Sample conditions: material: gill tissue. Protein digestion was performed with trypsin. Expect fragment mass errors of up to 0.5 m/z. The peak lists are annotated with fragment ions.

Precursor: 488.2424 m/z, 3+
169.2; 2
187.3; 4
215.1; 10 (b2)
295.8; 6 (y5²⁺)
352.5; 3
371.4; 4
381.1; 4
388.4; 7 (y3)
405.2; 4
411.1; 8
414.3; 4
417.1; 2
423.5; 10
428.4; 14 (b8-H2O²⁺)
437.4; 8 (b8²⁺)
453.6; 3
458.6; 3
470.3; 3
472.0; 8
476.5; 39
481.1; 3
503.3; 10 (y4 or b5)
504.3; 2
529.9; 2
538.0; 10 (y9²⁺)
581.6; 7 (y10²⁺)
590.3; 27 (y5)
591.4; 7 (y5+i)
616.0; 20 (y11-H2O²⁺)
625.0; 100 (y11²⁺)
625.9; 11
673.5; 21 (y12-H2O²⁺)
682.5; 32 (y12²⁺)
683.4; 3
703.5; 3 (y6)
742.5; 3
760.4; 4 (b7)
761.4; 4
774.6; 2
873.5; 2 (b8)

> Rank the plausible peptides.
VDSSNKELSDNVR [high]

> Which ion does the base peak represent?
The ion at m/z 625.0 is y11²⁺, corresponding to the last 11 residues (SSNKELSDNVR), charge 2+.

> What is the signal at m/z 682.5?
Assignment for m/z 682.5: y12²⁺, i.e. the last 12 residues (DSSNKELSDNVR), charge 2+.

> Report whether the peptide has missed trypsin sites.
Missed after K6; count 1.